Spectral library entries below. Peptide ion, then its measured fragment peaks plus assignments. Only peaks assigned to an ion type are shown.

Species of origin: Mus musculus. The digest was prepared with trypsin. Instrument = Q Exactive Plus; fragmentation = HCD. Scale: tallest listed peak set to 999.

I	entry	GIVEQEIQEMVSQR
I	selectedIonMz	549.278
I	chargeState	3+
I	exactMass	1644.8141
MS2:
143.118 -- 878 [a2]; 158.092 -- 167 [y1-NH3]; 171.113 -- 418 [b2]; 175.119 -- 999 [y1]; 270.181 -- 173 [b3]; 357.177 -- 142 [int. VEQ]; 390.209 -- 975 [y3]; 489.279 -- 811 [y4]
620.318 -- 630 [y5]; 656.325 -- 184 [b6]; 749.358 -- 750 [y6]; 860.396 -- 259 [y7-NH3]; 877.422 -- 500 [y7]
$$$$
Confidence: 99%

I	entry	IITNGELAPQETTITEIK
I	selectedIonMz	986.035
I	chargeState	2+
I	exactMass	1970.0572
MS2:
147.112 -- 39 [y1]; 172.071 -- 34 [int. NG]; 199.180 -- 208 [a2]; 215.138 -- 54 [int. IT]; 216.098 -- 74 [int. TN]; 226.118 -- 44 [int. PQ]; 227.175 -- 167 [b2]; 260.196 -- 62 [y2]
273.119 -- 85 [int. TNG]; 300.155 -- 61 [int. GEL]; 301.113 -- 76 [int. NGE]; 328.222 -- 52 [b3]; 355.161 -- 105 [int. PQE]; 402.160 -- 81 [int. TNGE]; 414.198 -- 65 [int. NGEL]; 456.207 -- 56 [int. PQET]
490.285 -- 139 [y4]; 580.308 -- 44 [y10^2]; 600.331 -- 38 [a6]; 603.369 -- 53 [y5]; 610.316 -- 43 [b6-H2O]; 611.303 -- 110 [b6-NH3]; 628.331 -- 97 [b6]; 670.340 -- 39 [int. PQETTI]
704.419 -- 68 [y6]; 794.443 -- 33 [b8-H2O]; 795.429 -- 42 [b8-NH3]; 812.446 -- 42 [b8]; 934.499 -- 60 [y8]; 1141.603 -- 38 [y10-H2O]; 1159.618 -- 999 [y10]; 1230.656 -- 370 [y11]
1343.738 -- 178 [y12]; 1472.775 -- 40 [y13]; 1529.805 -- 72 [y14]; 1530.808 -- 75 [y14+i]; 1744.875 -- 48 [y16]
$$$$
Confidence: 99%

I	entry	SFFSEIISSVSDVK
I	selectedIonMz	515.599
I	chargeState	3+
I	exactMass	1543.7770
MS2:
120.081 -- 999 [imm. F]; 129.102 -- 294 [y1-H2O]; 130.086 -- 112 [y1-NH3]; 147.113 -- 252 [y1]; 207.113 -- 532 [a2]; 235.107 -- 296 [b2]; 246.181 -- 341 [y2]; 346.137 -- 107 [int. FSE-H2O]
364.149 -- 106 [int. FSE]; 382.174 -- 108 [b3]; 448.239 -- 288 [y4]; 547.310 -- 116 [y5]; 580.238 -- 106 [b5-H2O]; 598.245 -- 78 [b5]; 634.339 -- 243 [y6]; 721.370 -- 858 [y7]
834.452 -- 86 [y8]
$$$$
Confidence: 99%

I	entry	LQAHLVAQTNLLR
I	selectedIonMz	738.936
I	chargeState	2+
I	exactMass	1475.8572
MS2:
110.071 -- 689 [imm. H]; 175.119 -- 413 [y1]; 242.150 -- 303 [b2]; 313.185 -- 120 [b3]; 322.187 -- 194 [int. AHL]; 422.249 -- 252 [b8-H2O^2]; 450.245 -- 332 [b4]; 535.335 -- 148 [a5]
563.328 -- 289 [b5]; 582.846 -- 325 [y10^2]; 618.363 -- 103 [y11^2]; 662.401 -- 115 [b6]; 744.440 -- 153 [y6]; 815.471 -- 696 [y7]; 914.540 -- 999 [y8]; 1027.625 -- 738 [y9]
1164.682 -- 199 [y10]; 1235.727 -- 250 [y11]
$$$$
Confidence: 99%

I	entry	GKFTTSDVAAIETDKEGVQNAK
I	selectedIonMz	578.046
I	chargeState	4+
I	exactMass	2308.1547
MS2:
185.128 -- 256 [int. AI]; 186.123 -- 592 [b2]; 201.122 -- 239 [y2-NH3]; 218.150 -- 213 [y2]; 228.133 -- 250 [int. VQ]; 243.133 -- 272 [int. IE]; 333.190 -- 263 [b3]; 460.251 -- 220 [y4]
545.280 -- 674 [y10^2]; 600.795 -- 556 [y11-H2O^2]; 609.800 -- 705 [y11^2]; 616.341 -- 619 [y6]; 666.342 -- 647 [y12^2]; 701.862 -- 607 [y13^2]; 745.387 -- 793 [y7]; 836.415 -- 328 [b8]
873.476 -- 256 [y8]; 907.449 -- 999 [b9]; 978.486 -- 256 [b10]; 988.500 -- 274 [y9]; 1089.551 -- 337 [y10]; 1218.601 -- 240 [y11]
$$$$
Confidence: 99%